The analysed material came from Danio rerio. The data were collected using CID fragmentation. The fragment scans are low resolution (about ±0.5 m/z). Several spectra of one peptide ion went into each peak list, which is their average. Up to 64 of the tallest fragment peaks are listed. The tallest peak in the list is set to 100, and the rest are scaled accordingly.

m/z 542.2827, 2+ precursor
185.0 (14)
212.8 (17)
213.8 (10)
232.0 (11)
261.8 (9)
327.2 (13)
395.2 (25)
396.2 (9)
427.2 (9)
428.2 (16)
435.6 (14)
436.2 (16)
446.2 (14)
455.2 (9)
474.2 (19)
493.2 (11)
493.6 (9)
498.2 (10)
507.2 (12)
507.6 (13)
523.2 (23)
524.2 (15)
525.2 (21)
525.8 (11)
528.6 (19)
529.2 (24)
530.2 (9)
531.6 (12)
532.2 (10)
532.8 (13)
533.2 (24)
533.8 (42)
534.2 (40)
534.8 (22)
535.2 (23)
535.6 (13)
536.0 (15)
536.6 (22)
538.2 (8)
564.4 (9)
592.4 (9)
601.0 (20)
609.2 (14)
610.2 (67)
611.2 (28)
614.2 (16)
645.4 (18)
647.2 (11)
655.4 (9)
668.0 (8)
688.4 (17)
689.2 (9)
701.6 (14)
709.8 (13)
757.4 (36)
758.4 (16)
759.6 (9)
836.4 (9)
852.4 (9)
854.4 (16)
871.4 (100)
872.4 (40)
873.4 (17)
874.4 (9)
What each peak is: 232.0 -> y2, 395.2 -> y3, 523.2 -> y4, 610.2 -> y5, 757.4 -> y6, 871.4 -> y7, 436.2 -> y7 2+, 327.2 -> b3, 474.2 -> b4, 852.4 -> b7, 533.2 -> parent-H2O 2+, 534.2 -> parent-NH3 2+, 396.2 -> y3 isotope, 611.2 -> y5 isotope, 758.4 -> y6 isotope, 872.4 -> y7 isotope
Best candidate: VLNFSQYGR
How sure: firm
Cleavages seen: 6 of 8